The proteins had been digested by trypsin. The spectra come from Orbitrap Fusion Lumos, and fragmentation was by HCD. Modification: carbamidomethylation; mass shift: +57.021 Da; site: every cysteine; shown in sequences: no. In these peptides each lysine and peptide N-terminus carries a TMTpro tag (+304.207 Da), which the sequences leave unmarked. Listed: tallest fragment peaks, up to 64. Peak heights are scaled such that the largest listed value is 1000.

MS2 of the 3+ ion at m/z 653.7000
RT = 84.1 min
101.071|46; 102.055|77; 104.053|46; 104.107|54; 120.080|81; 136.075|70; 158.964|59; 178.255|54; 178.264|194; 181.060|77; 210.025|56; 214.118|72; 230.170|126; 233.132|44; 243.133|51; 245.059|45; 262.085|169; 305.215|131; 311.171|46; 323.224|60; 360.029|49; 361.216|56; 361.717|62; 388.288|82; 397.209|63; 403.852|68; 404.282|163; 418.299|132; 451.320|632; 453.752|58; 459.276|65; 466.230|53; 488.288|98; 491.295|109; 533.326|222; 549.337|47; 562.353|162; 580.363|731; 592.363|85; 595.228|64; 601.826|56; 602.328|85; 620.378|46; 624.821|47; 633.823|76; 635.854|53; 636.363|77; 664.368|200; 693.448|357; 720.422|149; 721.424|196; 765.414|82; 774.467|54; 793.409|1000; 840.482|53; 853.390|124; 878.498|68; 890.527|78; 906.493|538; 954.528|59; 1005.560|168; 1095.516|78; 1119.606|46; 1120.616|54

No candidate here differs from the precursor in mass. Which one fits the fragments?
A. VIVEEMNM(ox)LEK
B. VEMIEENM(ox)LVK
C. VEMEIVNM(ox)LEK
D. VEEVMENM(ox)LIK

Candidate C, VEMEIVNM(ox)LEK.

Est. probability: 99%
Identified fragments: 793.409 -> b(4); 580.363 -> y(2); 451.320 -> y(1); 906.493 -> b(5); 693.448 -> y(3); 533.326 -> b(2); 664.368 -> b(3); 262.085 -> internal NM(ox); 1005.560 -> b(6); 404.282 -> b(1); 562.353 -> y(2)-H2O; 305.215 -> whole tag; 765.414 -> a(4); 890.527 -> y(5)-CH4SO; 102.055 -> E immonium; 214.118 -> internal VN; 878.498 -> a(5); 954.528 -> y(5); 1120.616 -> b(7) 13C; 840.482 -> y(4); 243.133 -> internal EI; 104.053 -> M immonium; 1119.606 -> b(7)